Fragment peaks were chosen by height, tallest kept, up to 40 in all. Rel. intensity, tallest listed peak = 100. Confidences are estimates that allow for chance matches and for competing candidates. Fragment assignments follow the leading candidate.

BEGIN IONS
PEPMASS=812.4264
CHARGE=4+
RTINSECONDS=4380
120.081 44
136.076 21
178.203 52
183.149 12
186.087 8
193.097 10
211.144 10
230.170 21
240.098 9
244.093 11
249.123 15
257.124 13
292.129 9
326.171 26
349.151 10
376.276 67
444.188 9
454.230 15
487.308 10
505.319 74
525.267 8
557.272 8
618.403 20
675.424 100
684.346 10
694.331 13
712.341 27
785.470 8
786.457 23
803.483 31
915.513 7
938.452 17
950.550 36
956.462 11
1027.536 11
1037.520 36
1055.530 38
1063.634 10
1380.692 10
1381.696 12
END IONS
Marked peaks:
376.276	y1
505.319	y2
618.403	y3
675.424	y4
803.483	y5
950.550	y6
1063.634	y7
712.341	b6
956.462	b8
1055.530	b9
1380.692	b12
487.308	y2-H2O
785.470	y5-H2O
786.457	y5-NH3
444.188	b4-H2O
557.272	b5-H2O
694.331	b6-H2O
938.452	b8-H2O
1037.520	b9-H2O
249.123	a2
684.346	a6
1027.536	a9
183.149	internal PL-CO
186.087	internal AN
211.144	internal PL
244.093	internal DQ
257.124	internal QQ
292.129	internal YQ
326.171	internal PLD
349.151	internal QGY
454.230	internal PLDQ
525.267	internal PLDQA
120.081	imm F
136.076	imm Y
230.170	tag ion
1381.696	b12 13C
Candidate: EFANIHPFVPLDQAQGYQQLFQGLEK[+229.1629]
Match probability: 90%
PTMs: a TMT 6/10/11-plex tag on K26 | Formula: C148[13C]4H225N36[15N]O42 | Precursor mass error: +1.6 ppm | Matched intensity: 91% | Bonds covered: 11 of 25 | Protein's organism: Mus musculus | Precursor neutral mass: 3245.676 Da | Order not fixed by the main ion series: E1-H6, P7-F8, P10-D12, Q13-Q19

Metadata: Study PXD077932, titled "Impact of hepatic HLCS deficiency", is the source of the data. Sample organism: Mus musculus. Sample conditions: run type: fraction series; material: liver; genotype: Hlcs floxed; time: 24 h fasted; tmt mix: eGFP-injected control and iCre-injected Hlcs liver knockout; fraction: 6. Digestion was done with trypsin. The fragmentation method was HCD, and the measurements were made on Orbitrap Fusion Lumos.